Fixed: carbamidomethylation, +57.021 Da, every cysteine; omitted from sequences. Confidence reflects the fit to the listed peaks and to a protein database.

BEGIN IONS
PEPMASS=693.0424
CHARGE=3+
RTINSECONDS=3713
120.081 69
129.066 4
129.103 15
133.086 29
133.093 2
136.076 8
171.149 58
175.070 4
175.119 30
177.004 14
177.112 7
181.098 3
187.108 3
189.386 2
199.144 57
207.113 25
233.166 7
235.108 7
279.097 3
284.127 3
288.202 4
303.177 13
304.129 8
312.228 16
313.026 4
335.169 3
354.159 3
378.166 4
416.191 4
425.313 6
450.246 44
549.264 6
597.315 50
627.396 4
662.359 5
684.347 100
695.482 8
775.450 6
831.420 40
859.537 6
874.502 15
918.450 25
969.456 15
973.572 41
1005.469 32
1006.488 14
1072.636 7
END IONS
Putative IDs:
1. VVLLKAAYDVSSFSFFQR 99%
Mods: none
Molecular formula: C99H149N23O26
Calculated mass: 2076.1044 Da
Precursor error: +0.5 ppm
Backbone bonds with an ion: 13 of 17
Source protein: Synaptobrevin homolog YKT6 (YKT6, O15498)
Protein positions: 16-33
Peak annotations:
immonium F: 120.081
immonium Y: 136.076
a2: 171.149
internal SS: 175.070
y1: 175.119
internal VS: 187.108
b2: 199.144
internal AY-CO: 207.113
internal AY: 235.108
internal YD: 279.097
y2: 303.177
b3: 312.228
internal YDV: 378.166
b4: 425.313
y3: 450.246
y4: 597.315
y5: 684.347
b7: 695.482
y6: 831.420
y7: 918.450
b9: 973.572
b10: 1072.636

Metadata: Source organism: Homo sapiens. Protease used: trypsin. Fragmentation used: HCD.